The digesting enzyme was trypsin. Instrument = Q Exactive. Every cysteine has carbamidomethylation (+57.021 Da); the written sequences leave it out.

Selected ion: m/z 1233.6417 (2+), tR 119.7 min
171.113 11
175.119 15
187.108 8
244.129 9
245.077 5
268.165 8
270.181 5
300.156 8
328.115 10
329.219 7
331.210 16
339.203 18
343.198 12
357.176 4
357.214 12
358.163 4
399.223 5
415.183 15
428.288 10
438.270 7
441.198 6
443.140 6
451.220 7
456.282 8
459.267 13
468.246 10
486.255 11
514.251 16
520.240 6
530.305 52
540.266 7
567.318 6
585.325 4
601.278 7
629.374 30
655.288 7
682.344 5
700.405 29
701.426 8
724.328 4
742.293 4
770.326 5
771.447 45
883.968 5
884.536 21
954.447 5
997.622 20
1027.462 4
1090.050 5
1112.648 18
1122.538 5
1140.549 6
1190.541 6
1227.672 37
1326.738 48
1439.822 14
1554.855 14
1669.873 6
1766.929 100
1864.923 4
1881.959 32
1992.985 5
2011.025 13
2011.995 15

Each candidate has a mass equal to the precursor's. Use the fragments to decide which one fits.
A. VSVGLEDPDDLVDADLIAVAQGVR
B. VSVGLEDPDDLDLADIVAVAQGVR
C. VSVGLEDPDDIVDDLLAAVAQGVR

C fits best.

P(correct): 99%
Peaks accounted for:
175.119 → y1
331.210 → y3
459.267 → y4
530.305 → y5
629.374 → y6
700.405 → y7
771.447 → y8
884.536 → y9
997.622 → y10
1112.648 → y11
1227.672 → y12
1326.738 → y13
1439.822 → y14
1554.855 → y15
1669.873 → y16
1766.929 → y17
883.968 → y17^2+
1881.959 → y18
187.108 → b2
343.198 → b4
456.282 → b5
585.325 → b6
1027.462 → b10
1140.549 → b11
1864.923 → y18-NH3
1992.985 → y19-H2O
268.165 → b3-H2O
438.270 → b5-H2O
567.318 → b6-H2O
682.344 → b7-H2O
1122.538 → b11-H2O
428.288 → a5
171.113 → GL internal
244.129 → SVG internal
245.077 → ED internal
270.181 → VGL internal
300.156 → GLE internal
328.115 → DPD internal
357.214 → SVGL internal
358.163 → LED internal
399.223 → VGLE internal
415.183 → GLED internal
441.198 → PDDI internal
443.140 → DPDD internal
540.266 → PDDIV internal